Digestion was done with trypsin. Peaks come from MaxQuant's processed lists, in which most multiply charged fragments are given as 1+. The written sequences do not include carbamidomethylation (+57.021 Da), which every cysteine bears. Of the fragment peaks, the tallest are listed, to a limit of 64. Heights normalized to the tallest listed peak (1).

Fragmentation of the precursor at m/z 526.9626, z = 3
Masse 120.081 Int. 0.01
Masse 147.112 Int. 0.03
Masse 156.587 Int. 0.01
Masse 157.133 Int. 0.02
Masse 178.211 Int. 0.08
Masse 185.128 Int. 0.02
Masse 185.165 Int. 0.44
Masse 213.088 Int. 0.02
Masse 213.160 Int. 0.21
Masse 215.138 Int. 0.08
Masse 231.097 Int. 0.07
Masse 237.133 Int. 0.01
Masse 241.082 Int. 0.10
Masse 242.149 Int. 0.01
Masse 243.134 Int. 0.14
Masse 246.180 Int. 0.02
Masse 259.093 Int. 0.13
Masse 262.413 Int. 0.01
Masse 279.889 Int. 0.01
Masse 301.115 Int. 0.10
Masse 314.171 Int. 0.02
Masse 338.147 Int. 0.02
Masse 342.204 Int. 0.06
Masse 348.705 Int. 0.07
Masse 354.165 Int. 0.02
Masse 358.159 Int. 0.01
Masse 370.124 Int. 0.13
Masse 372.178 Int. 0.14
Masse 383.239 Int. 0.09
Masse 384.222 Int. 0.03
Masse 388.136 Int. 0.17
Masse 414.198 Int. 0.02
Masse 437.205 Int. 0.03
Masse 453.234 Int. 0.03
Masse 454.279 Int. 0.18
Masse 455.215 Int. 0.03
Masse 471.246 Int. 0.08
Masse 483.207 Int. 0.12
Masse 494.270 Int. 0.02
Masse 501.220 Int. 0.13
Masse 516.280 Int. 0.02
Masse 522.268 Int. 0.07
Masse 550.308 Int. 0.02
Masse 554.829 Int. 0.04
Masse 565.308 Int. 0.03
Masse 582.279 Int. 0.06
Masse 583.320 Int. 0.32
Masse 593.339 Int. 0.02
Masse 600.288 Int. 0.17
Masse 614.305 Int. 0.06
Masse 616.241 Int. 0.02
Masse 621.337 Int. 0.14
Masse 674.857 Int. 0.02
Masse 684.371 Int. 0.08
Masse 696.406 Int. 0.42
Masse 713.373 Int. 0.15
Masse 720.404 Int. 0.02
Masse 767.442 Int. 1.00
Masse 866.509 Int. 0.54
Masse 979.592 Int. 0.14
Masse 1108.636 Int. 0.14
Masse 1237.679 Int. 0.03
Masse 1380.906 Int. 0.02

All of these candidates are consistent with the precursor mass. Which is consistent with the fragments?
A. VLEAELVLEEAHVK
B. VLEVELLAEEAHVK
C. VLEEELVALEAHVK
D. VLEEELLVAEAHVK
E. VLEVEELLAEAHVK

(C)

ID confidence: firm, 99%
Ions assigned: 767.442 = y7 | 866.509 = y8 | 185.165 = a2 | 696.406 = y6 | 583.320 = y5 | 213.160 = b2 | 454.279 = y4 | 388.136 = int EEE | 600.288 = b5 | 713.373 = b6 | 372.178 = int LEE | 979.592 = y9 | 1108.636 = y10 | 243.134 = int LE | 370.124 = int EEE-H2O | 501.220 = int LEEE | 259.093 = int EE | 241.082 = int EE-H2O | 383.239 = y3 | 215.138 = int LE-CO | 471.246 = b4 | 231.097 = int EE-CO | 348.705 = y6^2 | 342.204 = b3 | 582.279 = b5-H2O | 554.829 = y10^2 | 1237.679 = y11 | 384.222 = y7^2 | 147.112 = y1 | 565.308 = y5-H2O | 453.234 = b4-H2O | 674.857 = y12-H2O^2 | 246.180 = y2 | 354.165 = int LEE-H2O | 185.128 = int AL | 338.147 = int EAH | 157.133 = int AL-CO | 314.171 = int ALE | 237.133 = int HV